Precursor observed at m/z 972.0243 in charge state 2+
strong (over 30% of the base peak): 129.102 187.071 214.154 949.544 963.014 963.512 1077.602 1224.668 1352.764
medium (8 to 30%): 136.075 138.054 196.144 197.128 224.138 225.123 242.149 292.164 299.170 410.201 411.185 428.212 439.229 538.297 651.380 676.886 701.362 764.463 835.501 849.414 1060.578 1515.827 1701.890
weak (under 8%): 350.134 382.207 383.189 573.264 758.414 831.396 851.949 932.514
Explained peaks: y3 +RYT (439.229) | y4 +V (538.297) | y5 +L (651.380) | y6 +L (764.463) | y7 +A (835.501) | y8 +N (949.544) | y9 +Q (1077.602) | y10 +F (1224.668) | y11 +K (1352.764) | y11++ (676.886) | y12 +Y (1515.827) | y12++ (758.414) | y14 +GE (1701.890) | b2 +QL (242.149) | b3 +G (299.170) | b4 +E (428.212) | y8-NH3 (932.514) | y9-NH3 (1060.578) | b2-H2O (224.138) | b2-NH3 (225.123) | b4-H2O (410.201) | b4-NH3 (411.185) | b5-H2O (573.264) | b6-H2O (701.362) | b7-NH3 (849.414) | a2 (214.154) | p-H2O++ (963.014) | p-NH3++ (963.512) | internal-GE (187.071) | internal-YK (292.164) | internal-GEY (350.134) | Imm-Y (136.075)
Interpretation: QLGEYKFQNALLVRYT
Confidence: high
Monoisotopic mass: 1942.0312 Da; Mass error: +1.4 ppm; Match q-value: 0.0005; Protein's organism: Homo sapiens; Stretches of unproven order: Q1-L2, R14-T16

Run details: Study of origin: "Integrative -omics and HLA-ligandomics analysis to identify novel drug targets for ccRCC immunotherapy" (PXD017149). The sample under study is from Homo sapiens. Sample conditions: material: tumor tissue; clinical group: clear cell renal cell carcinoma; extract: HLA class II peptides (Tü39 and L243 immunoprecipitation). The peptides went into the measurement without being digested by a protease. Instrument: LTQ Orbitrap (fragmentation by HCD).